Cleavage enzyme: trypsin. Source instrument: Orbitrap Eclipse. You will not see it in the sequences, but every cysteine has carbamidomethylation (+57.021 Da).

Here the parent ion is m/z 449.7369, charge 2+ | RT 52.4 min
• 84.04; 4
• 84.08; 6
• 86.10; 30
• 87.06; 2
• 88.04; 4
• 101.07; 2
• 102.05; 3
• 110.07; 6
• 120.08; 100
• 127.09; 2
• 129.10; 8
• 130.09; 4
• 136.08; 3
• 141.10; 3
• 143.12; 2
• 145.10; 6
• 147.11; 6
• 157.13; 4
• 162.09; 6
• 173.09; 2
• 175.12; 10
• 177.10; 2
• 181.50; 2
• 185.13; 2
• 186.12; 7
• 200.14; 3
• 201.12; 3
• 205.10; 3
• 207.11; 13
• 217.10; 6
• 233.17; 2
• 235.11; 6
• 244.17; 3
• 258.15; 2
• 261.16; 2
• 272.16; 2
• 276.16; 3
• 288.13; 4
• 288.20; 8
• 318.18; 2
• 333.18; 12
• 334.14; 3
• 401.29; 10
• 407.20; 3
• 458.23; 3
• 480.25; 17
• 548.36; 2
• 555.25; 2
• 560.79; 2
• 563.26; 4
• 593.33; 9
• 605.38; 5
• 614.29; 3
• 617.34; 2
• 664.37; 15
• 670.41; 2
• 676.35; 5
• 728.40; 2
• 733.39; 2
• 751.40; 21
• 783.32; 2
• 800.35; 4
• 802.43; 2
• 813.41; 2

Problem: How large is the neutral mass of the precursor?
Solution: Taking the proton mass 1.00728 off the m/z and then multiplying by 2 gives 897.459 Da.

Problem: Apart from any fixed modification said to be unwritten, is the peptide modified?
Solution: Negative.

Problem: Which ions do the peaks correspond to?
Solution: 147.11 = y1 +K, 276.16 = y2 +E, 333.18 = y3 +G, 480.25 = y4 +F, 593.33 = y5 +L, 664.37 = y6 +A, 751.40 = y7 +S, 235.11 = b2 +FS, 129.10 = y1-H2O, 130.09 = y1-NH3, 258.15 = y2-H2O, 733.39 = y7-H2O, 217.10 = b2-H2O, 288.13 = b3-H2O, 207.11 = a2, 157.13 = internal-AL-CO, 177.10 = internal-FG-CO, 185.13 = internal-AL, 205.10 = internal-FG, 233.17 = internal-LF-CO, 261.16 = internal-LF, 272.16 = internal-SAL, 318.18 = internal-LFG, 334.14 = internal-FGE, 84.04 = imm(E-H2O), 84.08 = imm(K-NH3), 86.10 = imm(L/I), 102.05 = imm(E), 120.08 = imm(F)

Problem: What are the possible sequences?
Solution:
1) FSALFGEK, 0.99

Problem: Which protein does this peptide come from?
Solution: DEP domain-containing protein (TGME49_277790, S8G1F7), residues 346 to 353.